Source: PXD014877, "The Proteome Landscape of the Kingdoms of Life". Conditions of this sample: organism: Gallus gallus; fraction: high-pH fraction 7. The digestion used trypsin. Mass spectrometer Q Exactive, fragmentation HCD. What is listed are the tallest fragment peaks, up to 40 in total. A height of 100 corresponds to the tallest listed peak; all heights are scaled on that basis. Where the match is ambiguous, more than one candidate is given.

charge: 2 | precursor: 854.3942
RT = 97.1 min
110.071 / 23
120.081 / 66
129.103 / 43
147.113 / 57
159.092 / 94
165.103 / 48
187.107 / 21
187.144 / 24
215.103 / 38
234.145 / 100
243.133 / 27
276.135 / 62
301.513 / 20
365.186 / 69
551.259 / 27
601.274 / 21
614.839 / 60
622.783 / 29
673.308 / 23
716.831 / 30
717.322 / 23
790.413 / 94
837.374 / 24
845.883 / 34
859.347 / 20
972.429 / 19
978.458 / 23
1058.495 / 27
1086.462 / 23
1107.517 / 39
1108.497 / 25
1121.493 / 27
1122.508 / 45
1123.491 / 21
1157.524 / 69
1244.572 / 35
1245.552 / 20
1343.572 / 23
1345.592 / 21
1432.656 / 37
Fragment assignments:
mz,ion
110.07,immonium H
120.08,immonium F
129.10,y1-H2O
147.11,y1
159.09,immonium W
234.15,y2
243.13,EL internal
276.14,b2
365.19,y3
551.26,y4
601.27,b5
622.78,y10++
673.31,y11++
716.83,y12++
845.88,p-NH3++
1107.52,y9
1157.52,b10
1244.57,y10
1432.66,y12
Best match: FQSTHEELNAWMSK
Confidence: very high
Modifications: none
Calculated monoisotopic mass: 1706.7723 Da
Mass error: +0.9 ppm
Bonds covered: 8 of 13
Neutral mass: 1706.774 Da